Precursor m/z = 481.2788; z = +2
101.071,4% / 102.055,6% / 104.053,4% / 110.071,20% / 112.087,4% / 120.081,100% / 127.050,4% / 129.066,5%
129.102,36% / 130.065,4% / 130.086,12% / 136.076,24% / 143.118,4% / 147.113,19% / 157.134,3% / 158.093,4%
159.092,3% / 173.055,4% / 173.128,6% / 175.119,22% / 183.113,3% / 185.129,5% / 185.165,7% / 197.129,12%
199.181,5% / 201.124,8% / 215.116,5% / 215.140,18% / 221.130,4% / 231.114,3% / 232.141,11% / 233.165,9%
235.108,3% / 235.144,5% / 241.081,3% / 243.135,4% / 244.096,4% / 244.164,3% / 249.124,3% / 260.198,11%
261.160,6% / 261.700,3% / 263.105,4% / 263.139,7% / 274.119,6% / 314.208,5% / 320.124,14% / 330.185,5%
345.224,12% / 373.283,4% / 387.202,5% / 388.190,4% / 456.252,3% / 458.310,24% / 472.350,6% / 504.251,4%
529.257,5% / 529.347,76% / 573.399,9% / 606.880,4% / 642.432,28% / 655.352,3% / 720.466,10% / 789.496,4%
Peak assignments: 112.087 immonium R-NH3; 120.081 immonium F; 157.134 int(LA-CO); 158.093 y1-NH3+; 173.055 b2+; 175.119 y1+; 185.129 int(LA); 215.116 y2-NH3+; 232.141 y2+; 233.165 int(FL-CO); 235.108 int(DF-CO); 261.160 int(FL); 263.105 int(DF); 320.124 b3+; 345.224 y3+; 458.310 y4+; 504.251 b5+; 529.347 y5+; 642.432 y6+; 789.496 y7+
Interpretation: GDFLALIGR
Certainty: 0.99
Modified residues: none
Mass error: +3.9 ppm
Bond coverage: 7 of 8
Observed mass: 960.543 Da
Residues the ladder does not order: G1-D2

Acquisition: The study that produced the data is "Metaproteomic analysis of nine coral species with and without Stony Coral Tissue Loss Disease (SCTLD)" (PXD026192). Recorded for this sample: organism: Pseudodiploria clivosa; material: coral nubbin (tissue with skeleton). Protein cleavage by trypsin. Data acquired on Orbitrap Fusion Lumos.